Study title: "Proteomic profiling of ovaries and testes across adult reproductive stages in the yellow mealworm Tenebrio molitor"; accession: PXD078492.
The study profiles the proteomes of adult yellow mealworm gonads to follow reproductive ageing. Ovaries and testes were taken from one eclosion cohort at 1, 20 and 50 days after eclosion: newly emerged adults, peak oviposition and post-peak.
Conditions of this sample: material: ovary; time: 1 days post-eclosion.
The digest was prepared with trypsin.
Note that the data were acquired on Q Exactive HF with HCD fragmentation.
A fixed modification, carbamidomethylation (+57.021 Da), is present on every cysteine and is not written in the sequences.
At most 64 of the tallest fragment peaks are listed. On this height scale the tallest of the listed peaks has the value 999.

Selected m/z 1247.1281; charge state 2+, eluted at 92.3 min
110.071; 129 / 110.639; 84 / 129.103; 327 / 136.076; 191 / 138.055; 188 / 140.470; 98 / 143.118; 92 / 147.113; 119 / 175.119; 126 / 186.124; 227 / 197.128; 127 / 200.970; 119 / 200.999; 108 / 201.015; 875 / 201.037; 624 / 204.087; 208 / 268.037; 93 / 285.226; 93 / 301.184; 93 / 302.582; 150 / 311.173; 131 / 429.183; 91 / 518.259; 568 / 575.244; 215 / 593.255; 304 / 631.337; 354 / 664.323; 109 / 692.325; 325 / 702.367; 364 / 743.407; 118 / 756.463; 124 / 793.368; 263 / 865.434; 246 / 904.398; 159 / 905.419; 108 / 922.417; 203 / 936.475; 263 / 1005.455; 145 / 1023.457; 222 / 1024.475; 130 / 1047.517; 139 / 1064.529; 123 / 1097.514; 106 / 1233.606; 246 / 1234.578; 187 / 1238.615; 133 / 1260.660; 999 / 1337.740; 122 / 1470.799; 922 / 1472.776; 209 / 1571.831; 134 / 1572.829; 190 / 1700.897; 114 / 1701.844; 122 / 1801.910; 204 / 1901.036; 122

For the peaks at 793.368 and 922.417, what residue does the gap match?
Difference 129.049, in line with glutamate (E) (residue mass 129.043).

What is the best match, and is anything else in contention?
YDGKEVTETPIPVQAYAIGNAEK
Confidence: firm
Also possible: none

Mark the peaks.
y1-H2O+ 129.103
immonium Y 136.076
y1+ 147.113
internal GK 186.124
internal PV 197.128
y5+ 518.259
b5-H2O+ 575.244
b5+ 593.255
y6+ 631.337
b6+ 692.325
y7+ 702.367
b7+ 793.368
y8+ 865.434
b8-H2O+ 904.398
b8+ 922.417
y9+ 936.475
b9-H2O+ 1005.455
b9+ 1023.457
y10-NH3+ 1047.517
y10+ 1064.529
b11+ 1233.606
precursor-NH3++ 1238.615
y12+ 1260.660
y14+ 1470.799
y15+ 1571.831
y15+ M+1 1572.829
y16+ 1700.897
y17+ 1801.910
y18+ 1901.036

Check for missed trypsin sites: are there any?
The chain stayed uncut after K4, which makes 1.

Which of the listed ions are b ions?
b5, b6, b7, b8, b9 and b11.